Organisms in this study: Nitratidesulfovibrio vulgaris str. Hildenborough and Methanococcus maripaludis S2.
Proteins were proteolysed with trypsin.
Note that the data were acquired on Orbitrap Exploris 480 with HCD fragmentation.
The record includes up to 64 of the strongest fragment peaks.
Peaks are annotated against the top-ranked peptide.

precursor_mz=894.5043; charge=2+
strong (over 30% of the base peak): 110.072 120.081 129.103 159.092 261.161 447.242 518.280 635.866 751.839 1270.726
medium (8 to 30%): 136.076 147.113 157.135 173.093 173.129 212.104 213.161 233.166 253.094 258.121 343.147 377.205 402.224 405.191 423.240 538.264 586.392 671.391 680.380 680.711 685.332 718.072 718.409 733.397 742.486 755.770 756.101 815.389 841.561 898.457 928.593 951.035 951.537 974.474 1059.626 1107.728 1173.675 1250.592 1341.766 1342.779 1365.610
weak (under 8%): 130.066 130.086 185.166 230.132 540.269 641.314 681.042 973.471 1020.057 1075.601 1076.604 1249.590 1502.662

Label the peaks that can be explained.
y(1) +K at 147.113, y(5) at 586.392, y(7) +GV at 742.486, y(8) +V at 841.561, y(9) +S at 928.593, y(10) +M at 1059.626, y(11) +N at 1173.675, y(12) +P at 1270.726, y(12)^2 at 635.866, y(13) +A at 1341.766, y(13)^2 at 671.391, b(2) +LF at 261.161, b(3) +W at 447.242, b(4) +A at 518.280, y(1)-18 at 129.103, y(1)-17 at 130.086, a(2) at 233.166, int VL-28 at 185.166, int PN at 212.104, int VL at 213.161, int PNM at 343.147, int FWA at 405.191, imm F at 120.081, imm W at 159.092, y(13) isotope at 1342.779

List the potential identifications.
LFWAPNMSVGVNVLLK (confidence 99%)

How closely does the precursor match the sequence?
Referenced to the computed m/z of 894.4975, the error is +7.6 ppm.

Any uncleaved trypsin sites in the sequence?
Missed sites: 0.

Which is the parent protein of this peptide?
4-hydroxy-tetrahydrodipicolinate reductase (dapB, Q72BM6, Nitratidesulfovibrio vulgaris), residues 113 to 128.

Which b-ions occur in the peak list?
b2, b3 and b4.